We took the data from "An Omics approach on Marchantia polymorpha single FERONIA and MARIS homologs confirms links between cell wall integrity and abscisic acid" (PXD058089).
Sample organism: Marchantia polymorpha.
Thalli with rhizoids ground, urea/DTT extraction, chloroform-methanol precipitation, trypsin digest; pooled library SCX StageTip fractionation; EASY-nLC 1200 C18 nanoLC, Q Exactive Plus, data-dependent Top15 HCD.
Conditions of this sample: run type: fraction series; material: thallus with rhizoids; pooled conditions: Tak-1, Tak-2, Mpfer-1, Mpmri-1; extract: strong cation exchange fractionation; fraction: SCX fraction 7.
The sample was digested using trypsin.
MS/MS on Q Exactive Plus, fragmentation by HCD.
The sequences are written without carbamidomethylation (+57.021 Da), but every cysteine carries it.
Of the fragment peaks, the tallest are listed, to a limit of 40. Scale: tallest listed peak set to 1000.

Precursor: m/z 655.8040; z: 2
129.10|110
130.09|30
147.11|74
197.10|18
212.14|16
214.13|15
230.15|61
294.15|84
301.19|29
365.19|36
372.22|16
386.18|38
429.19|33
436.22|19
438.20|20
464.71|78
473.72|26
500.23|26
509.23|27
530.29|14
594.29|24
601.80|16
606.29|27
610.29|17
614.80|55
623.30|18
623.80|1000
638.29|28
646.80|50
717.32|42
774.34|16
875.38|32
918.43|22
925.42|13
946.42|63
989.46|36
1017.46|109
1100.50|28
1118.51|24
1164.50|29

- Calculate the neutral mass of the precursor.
  Applying (m/z − 1.00728) × 2 yields 1309.593 Da.

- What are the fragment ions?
  y1-H2O 129.10
y1-NH3 130.09
y1 147.11
b2-NH3 197.10
b2 214.13
y2-CH4SO 230.15
y2 294.15
y3-CH4SO 301.19
y3 365.19
y4-CH4SO 372.22
b4 386.18
b9-H2O(2+) 429.19
y4 436.22
b9(2+) 438.20
b10-H2O(2+) 464.71
b10(2+) 473.72
b11-H2O(2+) 500.23
b11(2+) 509.23
y6-CH4SO 530.29
y6 594.29
precursor-CH4SO(2+) 623.80
precursor-H2O(2+) 646.80
b7 717.32
b8 774.34
b9 875.38
a10 918.43
y9 925.42
b10 946.42
a11 989.46
b11 1017.46
b12-CH4SO 1100.50
b12 1164.50

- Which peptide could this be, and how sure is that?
  GRGDTTEGTAAM[+15.9949]K, 0.99

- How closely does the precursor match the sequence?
  With a calculated m/z of 655.8039, the error comes to +0.2 ppm.

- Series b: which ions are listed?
  b2, b4, b7, b8, b9, b10, b11 and b12.

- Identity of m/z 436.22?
  The signal at m/z 436.22 corresponds to y4, namely the last 4 residues (AAMK), charge 1+.

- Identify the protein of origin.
  DNA/RNA-binding protein Alba-like domain-containing protein (AXG93_1335s1170, A0A176W895), residues 314 to 326; it is shared, with other genes numbering 1.